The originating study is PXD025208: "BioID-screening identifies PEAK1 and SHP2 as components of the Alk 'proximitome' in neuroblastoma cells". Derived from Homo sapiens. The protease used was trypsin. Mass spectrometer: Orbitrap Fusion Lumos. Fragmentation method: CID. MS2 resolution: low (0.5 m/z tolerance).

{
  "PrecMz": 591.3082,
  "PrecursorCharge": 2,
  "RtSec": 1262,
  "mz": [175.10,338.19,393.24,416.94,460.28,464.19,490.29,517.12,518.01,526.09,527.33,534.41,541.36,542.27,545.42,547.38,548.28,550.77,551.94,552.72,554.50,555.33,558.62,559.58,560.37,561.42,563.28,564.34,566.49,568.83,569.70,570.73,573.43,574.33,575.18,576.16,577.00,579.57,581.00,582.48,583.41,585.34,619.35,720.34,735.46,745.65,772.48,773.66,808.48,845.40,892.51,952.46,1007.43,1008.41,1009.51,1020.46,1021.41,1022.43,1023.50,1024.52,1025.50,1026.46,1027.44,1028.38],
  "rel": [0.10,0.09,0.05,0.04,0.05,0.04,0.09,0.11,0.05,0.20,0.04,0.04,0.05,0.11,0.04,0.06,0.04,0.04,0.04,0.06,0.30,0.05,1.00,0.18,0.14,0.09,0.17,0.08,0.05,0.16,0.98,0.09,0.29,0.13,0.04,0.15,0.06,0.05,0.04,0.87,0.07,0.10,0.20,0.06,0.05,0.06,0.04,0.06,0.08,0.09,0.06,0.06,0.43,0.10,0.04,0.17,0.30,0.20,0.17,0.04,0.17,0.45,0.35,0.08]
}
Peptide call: (+304.21)-GGAETTADR (prob. 98%)
Mods: a TMTpro tag on the N-terminus
Formula: C41[13C]7H81N13[15N]2O19
Monoisotopic mass: 1180.6009 Da
Precursor mass error: +0.8 ppm
Backbone bonds with an ion: 5 of 8
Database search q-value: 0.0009
Neutral mass: 1180.602 Da
Matched peaks:
175.10	y1
490.29	b3
563.28	y5
564.34	y5 iso1
582.48	precursor-H2O^2
619.35	b4
720.34	b5
892.51	b7
1007.43	b8
1008.41	b8 iso1